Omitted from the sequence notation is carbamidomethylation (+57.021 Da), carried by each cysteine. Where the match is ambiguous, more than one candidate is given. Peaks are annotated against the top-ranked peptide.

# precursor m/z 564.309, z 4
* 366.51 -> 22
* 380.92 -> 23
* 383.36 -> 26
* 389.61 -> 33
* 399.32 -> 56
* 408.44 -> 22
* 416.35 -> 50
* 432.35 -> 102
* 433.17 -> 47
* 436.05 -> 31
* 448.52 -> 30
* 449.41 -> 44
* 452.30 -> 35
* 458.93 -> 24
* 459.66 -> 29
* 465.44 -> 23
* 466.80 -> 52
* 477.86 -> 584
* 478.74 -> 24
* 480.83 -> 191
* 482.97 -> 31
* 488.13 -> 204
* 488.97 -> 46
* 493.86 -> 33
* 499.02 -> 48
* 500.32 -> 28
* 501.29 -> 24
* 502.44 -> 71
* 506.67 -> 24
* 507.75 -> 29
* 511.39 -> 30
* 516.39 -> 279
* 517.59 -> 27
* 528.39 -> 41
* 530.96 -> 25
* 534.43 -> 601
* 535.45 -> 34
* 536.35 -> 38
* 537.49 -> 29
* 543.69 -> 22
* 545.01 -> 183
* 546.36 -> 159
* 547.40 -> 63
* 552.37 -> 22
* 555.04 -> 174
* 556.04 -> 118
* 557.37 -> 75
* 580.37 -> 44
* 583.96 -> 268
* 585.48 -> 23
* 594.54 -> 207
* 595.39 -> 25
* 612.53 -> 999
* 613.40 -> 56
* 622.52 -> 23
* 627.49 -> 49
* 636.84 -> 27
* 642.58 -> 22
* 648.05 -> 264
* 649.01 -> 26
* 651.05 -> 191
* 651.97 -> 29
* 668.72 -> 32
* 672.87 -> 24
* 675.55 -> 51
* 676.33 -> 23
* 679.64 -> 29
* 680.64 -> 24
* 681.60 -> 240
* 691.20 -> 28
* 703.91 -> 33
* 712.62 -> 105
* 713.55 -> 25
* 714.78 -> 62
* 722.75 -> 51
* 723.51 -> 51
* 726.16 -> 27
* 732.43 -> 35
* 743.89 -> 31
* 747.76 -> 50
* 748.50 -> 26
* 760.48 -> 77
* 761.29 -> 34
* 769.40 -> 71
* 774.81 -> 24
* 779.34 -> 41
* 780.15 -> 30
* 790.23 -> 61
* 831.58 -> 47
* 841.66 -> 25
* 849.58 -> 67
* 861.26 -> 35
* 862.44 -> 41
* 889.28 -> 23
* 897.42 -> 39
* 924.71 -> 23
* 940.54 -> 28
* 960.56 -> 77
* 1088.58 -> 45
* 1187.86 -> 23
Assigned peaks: y5 (557.37); y7 +PD (769.40); y8 +K (897.42); y9++ +G (477.86); y10++ +I (534.43); y11++ +V (583.96); y12++ +G (612.53); y13++ +A (648.05); y13+++ (432.35); y14++ +E (712.62); y20+++ (681.60); b7 (760.48); b9 +AE (960.56); b9++ (480.83); b10++ +A (516.39); b11 +G (1088.58); b11++ (545.01); b12++ +V (594.54); b13++ +I (651.05); b7 M+1 (761.29)
Putative peptide: LVEHPAIAEAGVIGKPDPVRGE
Match confidence: 99%
Molecular formula: C100H164N28O31; Theoretical neutral mass: 2253.2117 Da; Explained intensity: 59%; Bond coverage: 11 of 21; Protein match: Acetyl-coenzyme A synthetase (acsA, P39062); Measured neutral mass: 2253.207 Da; Order not fixed by the main ion series: L1-V2, E3-I7, P16-D17, P18-E22

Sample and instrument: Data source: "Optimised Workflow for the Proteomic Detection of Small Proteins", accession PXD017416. organism=Bacillus subtilis subsp. subtilis str. 168. Conditions of this sample: strain: 168 trp+; material: cells (intracellular proteins); extract: Lys-C digest; method: LTQ Orbitrap Elite, CID. MS/MS fragmentation: CID. MS2 resolution: low (0.5 m/z tolerance).